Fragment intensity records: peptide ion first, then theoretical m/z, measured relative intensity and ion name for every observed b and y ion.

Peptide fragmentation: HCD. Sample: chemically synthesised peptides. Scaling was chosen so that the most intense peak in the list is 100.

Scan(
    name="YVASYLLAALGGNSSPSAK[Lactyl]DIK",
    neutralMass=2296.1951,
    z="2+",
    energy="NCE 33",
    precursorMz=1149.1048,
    msms={
    147.113: (17, "y1"),
    260.197: (19, "y2"),
    263.139: (24, "b2"),
    334.176: (15, "b3"),
    375.224: (20, "y3"),
    421.208: (11, "b4"),
    575.340: (39, "y4"),
    646.377: (21, "y5"),
    697.356: (16, "b6"),
    830.462: (96, "y7"),
    917.494: (36, "y8"),
    1004.526: (15, "y9"),
    1118.569: (12, "y10"),
    1175.590: (38, "y11"),
    1232.612: (100, "y12"),
    1345.696: (34, "y13"),
    1416.733: (38, "y14"),
    1487.770: (39, "y15"),
    1600.854: (24, "y16")
}
)

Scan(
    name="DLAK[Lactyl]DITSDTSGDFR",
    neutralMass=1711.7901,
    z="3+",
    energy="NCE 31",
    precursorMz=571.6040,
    msms={
    175.119: (59, "y1"),
    219.111: (2, "y3^2"),
    229.118: (100, "b2"),
    291.138: (3, "y5^2"),
    300.155: (24, "b3"),
    308.153: (5, "b5^2"),
    322.187: (92, "y2"),
    341.661: (6, "y6^2"),
    415.219: (1, "b7^2"),
    493.215: (9, "y9^2"),
    494.236: (38, "y4"),
    500.271: (28, "b4"),
    516.248: (2, "b9^2"),
    581.268: (69, "y5"),
    610.288: (1, "b11^2"),
    615.298: (37, "b5"),
    682.315: (48, "y6"),
    707.328: (7, "y12^2"),
    728.383: (24, "b6"),
    797.342: (16, "y7"),
    829.430: (5, "b7"),
    884.374: (23, "y8"),
    985.422: (21, "y9"),
    1098.506: (1, "y10")
}
)

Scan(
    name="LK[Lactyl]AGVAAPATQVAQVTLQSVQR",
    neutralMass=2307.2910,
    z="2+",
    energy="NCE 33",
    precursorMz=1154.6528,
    msms={
    175.119: (7, "y1"),
    303.178: (3, "y2"),
    314.207: (16, "b2"),
    385.245: (10, "b3"),
    442.266: (5, "b4"),
    489.278: (4, "y4"),
    612.372: (6, "b6"),
    617.337: (4, "y5"),
    730.421: (5, "y6"),
    831.468: (14, "y7"),
    930.537: (6, "y8"),
    1058.595: (4, "y9"),
    1129.632: (16, "y10"),
    1228.701: (8, "y11"),
    1356.759: (5, "y12"),
    1457.807: (6, "y13"),
    1528.844: (4, "y14"),
    1625.897: (100, "y15"),
    1696.934: (21, "y16"),
    1767.971: (21, "y17"),
    1995.098: (5, "y20")
}
)

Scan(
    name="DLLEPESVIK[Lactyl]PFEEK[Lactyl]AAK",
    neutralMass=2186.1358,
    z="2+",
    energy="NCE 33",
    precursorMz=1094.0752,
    msms={
    147.113: (5, "y1"),
    218.150: (4, "y2"),
    229.118: (55, "b2"),
    289.187: (5, "y3"),
    342.202: (24, "b3"),
    489.303: (14, "y4"),
    618.346: (6, "y5"),
    747.388: (6, "y6"),
    858.956: (4, "y14^2"),
    883.441: (5, "b8"),
    991.509: (100, "y8"),
    1191.626: (44, "y9"),
    1304.710: (25, "y10"),
    1403.778: (5, "y11"),
    1490.810: (6, "y12"),
    1716.905: (14, "y14")
}
)

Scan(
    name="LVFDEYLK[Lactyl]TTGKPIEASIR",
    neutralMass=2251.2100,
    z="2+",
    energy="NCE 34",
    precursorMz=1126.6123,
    msms={
    175.119: (20, "y1"),
    213.160: (21, "b2"),
    288.203: (4, "y2"),
    360.228: (3, "b3"),
    375.235: (8, "y3"),
    446.272: (24, "y4"),
    475.255: (9, "b4"),
    575.315: (9, "y5"),
    586.835: (3, "y11^2"),
    604.298: (11, "b5"),
    686.893: (7, "y12^2"),
    688.399: (4, "y6"),
    743.435: (6, "y13^2"),
    767.361: (16, "b6"),
    785.452: (85, "y7"),
    824.967: (6, "y14^2"),
    880.445: (5, "b7"),
    889.488: (5, "y15^2"),
    913.547: (14, "y8"),
    947.002: (4, "y16^2"),
    970.568: (47, "y9"),
    1020.536: (7, "y17^2"),
    1071.616: (53, "y10"),
    1172.663: (100, "y11"),
    1372.779: (68, "y12"),
    1485.864: (39, "y13"),
    1648.927: (16, "y14"),
    1777.969: (3, "y15"),
    1892.996: (4, "y16")
}
)

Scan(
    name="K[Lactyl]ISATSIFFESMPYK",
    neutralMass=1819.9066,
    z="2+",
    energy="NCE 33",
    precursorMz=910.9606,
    msms={
    147.113: (18, "y1"),
    310.176: (10, "y2"),
    314.207: (49, "b2"),
    401.239: (32, "b3"),
    407.229: (100, "y3"),
    472.277: (5, "b4"),
    538.269: (29, "y4"),
    625.301: (29, "y5"),
    754.344: (16, "y6"),
    754.361: (16, "y13^2"),
    901.412: (25, "y7"),
    1048.481: (38, "y8"),
    1161.565: (12, "y9"),
    1248.597: (28, "y10"),
    1349.645: (27, "y11"),
    1420.682: (15, "y12"),
    1507.714: (77, "y13"),
    1620.798: (4, "y14")
}
)

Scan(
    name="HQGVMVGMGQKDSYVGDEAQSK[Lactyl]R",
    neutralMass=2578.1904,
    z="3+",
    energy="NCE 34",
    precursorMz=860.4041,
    msms={
    175.119: (20, "y1"),
    266.125: (46, "b2"),
    323.146: (5, "b3"),
    422.215: (17, "b4"),
    462.267: (12, "y3"),
    553.255: (18, "b5"),
    590.326: (5, "y4"),
    634.797: (5, "b12^2"),
    652.324: (17, "b6"),
    661.363: (23, "y5"),
    678.313: (5, "b13^2"),
    709.345: (15, "b7"),
    777.873: (5, "y13^2"),
    790.405: (34, "y6"),
    840.385: (14, "b8"),
    897.407: (7, "b9"),
    905.432: (13, "y7"),
    962.454: (100, "y8"),
    964.444: (21, "y17^2"),
    1025.466: (14, "b10"),
    1061.522: (52, "y9"),
    1157.544: (10, "y21^2"),
    1224.585: (13, "y10"),
    1311.618: (42, "y11"),
    1426.645: (34, "y12"),
    1554.739: (14, "y13")
}
)

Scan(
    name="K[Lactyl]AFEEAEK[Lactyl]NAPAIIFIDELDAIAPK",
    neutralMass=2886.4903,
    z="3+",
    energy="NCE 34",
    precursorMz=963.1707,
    msms={
    147.113: (52, "y1"),
    244.166: (100, "y2"),
    272.160: (24, "b2"),
    315.203: (72, "y3"),
    419.229: (32, "b3"),
    428.287: (10, "y4"),
    499.324: (17, "y5"),
    548.271: (15, "b4"),
    596.280: (8, "b9^2"),
    614.351: (21, "y6"),
    631.799: (52, "b10^2"),
    677.314: (11, "b5"),
    748.351: (13, "b6"),
    856.477: (24, "y8"),
    877.394: (33, "b7"),
    971.504: (50, "y9"),
    1077.510: (15, "b8"),
    1084.589: (37, "y10"),
    1191.553: (18, "b9"),
    1231.657: (45, "y11"),
    1262.590: (56, "b10"),
    1344.741: (31, "y12"),
    1625.915: (18, "y15")
}
)

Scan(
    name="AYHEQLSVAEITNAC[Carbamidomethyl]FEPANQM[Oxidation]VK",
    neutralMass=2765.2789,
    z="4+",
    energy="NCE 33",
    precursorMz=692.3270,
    msms={
    147.113: (21, "y1"),
    372.167: (33, "b3"),
    415.196: (25, "b7^2"),
    464.730: (16, "b8^2"),
    500.248: (12, "b9^2"),
    501.209: (27, "b4"),
    629.268: (64, "b5"),
    742.352: (74, "b6"),
    829.384: (94, "b7"),
    928.452: (51, "b8"),
    999.489: (59, "b9"),
    1128.532: (100, "b10")
}
)

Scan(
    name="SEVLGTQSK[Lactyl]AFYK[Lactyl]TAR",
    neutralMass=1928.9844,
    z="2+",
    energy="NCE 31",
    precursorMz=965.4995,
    msms={
    175.119: (100, "y1"),
    217.082: (66, "b2"),
    316.150: (98, "b3"),
    347.204: (13, "y3"),
    429.234: (31, "b4"),
    547.320: (17, "y4"),
    564.806: (4, "y8^2"),
    608.322: (10, "y9^2"),
    672.351: (7, "y10^2"),
    710.383: (45, "y5"),
    751.386: (4, "y12^2"),
    807.928: (5, "y13^2"),
    857.452: (33, "y6"),
    857.462: (33, "y14^2"),
    878.444: (3, "b15^2"),
    928.489: (56, "y7"),
    1128.605: (17, "y8"),
    1215.637: (54, "y9"),
    1343.695: (22, "y10"),
    1444.743: (4, "y11"),
    1501.765: (14, "y12"),
    1614.849: (2, "y13")
}
)

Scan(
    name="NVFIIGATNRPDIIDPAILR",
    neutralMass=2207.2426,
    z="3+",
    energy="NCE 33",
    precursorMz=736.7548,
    msms={
    175.119: (9, "y1"),
    214.119: (29, "b2"),
    288.203: (2, "y2"),
    361.187: (37, "b3"),
    474.271: (7, "b4"),
    569.377: (100, "y5"),
    587.355: (1, "b5"),
    684.404: (1, "y6"),
    696.902: (2, "y12^2"),
    747.425: (4, "y13^2"),
    782.944: (7, "y14^2"),
    797.488: (1, "y7"),
    811.455: (46, "y15^2"),
    867.997: (47, "y16^2"),
    910.572: (6, "y8"),
    924.539: (23, "y17^2"),
    998.073: (41, "y18^2"),
    1122.652: (8, "y10")
}
)